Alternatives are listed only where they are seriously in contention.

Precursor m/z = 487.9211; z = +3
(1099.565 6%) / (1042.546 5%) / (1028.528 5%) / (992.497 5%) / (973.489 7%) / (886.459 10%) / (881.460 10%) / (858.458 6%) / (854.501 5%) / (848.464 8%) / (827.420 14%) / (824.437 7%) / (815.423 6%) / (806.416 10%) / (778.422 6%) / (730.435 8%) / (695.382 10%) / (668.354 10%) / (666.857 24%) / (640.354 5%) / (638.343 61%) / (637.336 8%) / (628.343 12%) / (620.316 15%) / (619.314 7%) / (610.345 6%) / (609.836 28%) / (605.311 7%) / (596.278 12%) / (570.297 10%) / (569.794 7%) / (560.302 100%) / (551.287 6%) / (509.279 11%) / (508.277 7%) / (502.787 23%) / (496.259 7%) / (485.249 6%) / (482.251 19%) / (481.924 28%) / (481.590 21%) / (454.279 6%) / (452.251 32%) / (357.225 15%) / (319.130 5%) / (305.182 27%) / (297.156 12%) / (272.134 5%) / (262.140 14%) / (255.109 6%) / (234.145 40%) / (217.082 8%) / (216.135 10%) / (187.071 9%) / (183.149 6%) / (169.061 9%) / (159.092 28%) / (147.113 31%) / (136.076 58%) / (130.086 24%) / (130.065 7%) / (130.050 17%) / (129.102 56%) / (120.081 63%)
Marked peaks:
y1 +K: 147.113
y2 +S: 234.145
y3 +A: 305.182
y4 +F: 452.251
y7 +PLW: 848.464
y8²⁺ +R: 502.787
y9²⁺ +D: 560.302
y10²⁺ +V: 609.836
y11²⁺ +G: 638.343
y12²⁺ +G: 666.857
b2 +Q(+0.98)G: 187.071
y1-H2O: 129.102
y1-NH3: 130.086
y2-H2O: 216.135
y5-H2O: 620.316
b2-H2O: 169.061
b6-H2O: 596.278
b8-H2O: 806.416
b9-H2O: 992.497
internal DR: 272.134
immonium F: 120.081
immonium W: 159.092
Matches:
* Q(+0.98)GGVDRPLWFASK, probability 99%
Modified residues: deamidation on Q1
Formula: C67H100N18O19
Calculated mass: 1460.7412 Da
Precursor mass error: +0.2 ppm
Bonds covered: 10 of 12
Residues the ladder does not order: P7-W9

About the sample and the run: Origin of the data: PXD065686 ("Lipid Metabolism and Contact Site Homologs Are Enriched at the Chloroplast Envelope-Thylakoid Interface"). The biological source of the sample is Lathyrus oleraceus. Experimental condition: material: chloroplast membrane fraction; extract: sucrose gradient membrane fraction, in-gel tryptic digest. Cleavage enzyme: trypsin. Source instrument: Orbitrap Eclipse.